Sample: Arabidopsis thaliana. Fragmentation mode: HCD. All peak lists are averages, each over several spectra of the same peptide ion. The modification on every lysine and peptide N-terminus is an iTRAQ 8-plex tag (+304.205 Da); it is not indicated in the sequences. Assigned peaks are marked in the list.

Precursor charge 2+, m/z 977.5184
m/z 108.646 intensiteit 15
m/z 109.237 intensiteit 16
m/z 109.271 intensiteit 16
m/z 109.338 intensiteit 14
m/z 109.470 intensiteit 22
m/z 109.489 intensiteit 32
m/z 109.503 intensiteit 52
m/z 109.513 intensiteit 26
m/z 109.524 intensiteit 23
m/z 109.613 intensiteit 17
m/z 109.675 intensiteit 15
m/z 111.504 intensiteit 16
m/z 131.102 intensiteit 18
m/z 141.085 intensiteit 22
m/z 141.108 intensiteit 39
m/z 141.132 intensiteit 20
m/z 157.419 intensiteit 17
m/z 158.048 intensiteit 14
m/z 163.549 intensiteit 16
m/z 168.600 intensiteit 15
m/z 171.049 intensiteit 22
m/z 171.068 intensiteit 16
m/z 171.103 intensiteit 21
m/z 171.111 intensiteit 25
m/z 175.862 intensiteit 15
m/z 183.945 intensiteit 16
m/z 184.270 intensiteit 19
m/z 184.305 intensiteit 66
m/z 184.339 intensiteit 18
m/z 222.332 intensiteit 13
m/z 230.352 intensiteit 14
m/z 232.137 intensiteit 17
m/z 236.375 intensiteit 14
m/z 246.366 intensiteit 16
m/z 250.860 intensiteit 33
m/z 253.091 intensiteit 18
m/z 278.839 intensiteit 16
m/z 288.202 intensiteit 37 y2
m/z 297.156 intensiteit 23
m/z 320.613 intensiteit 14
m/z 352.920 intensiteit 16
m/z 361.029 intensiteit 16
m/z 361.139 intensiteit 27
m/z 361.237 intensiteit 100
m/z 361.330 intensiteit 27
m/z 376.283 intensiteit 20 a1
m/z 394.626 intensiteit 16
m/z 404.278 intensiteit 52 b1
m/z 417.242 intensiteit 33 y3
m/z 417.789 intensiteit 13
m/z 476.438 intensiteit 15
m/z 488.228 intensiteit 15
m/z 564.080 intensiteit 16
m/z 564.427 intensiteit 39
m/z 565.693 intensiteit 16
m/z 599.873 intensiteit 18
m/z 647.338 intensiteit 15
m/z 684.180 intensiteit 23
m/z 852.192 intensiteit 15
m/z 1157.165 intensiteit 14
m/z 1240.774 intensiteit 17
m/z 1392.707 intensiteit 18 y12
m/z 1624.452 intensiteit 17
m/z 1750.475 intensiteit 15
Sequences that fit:
#1 VASPAQAQEVHDELR (strong)
Modifications: only the fixed ones; Monoisotopic mass: 1953.0223 Da; Backbone bonds with an ion: 4 of 14; Protein: Triosephosphate isomerase, cytosolic (CTIMC, P48491); Residues: 176-190; Taxon: Arabidopsis thaliana; Order not fixed by the main ion series: A2-S3, P4-D12, L14-R15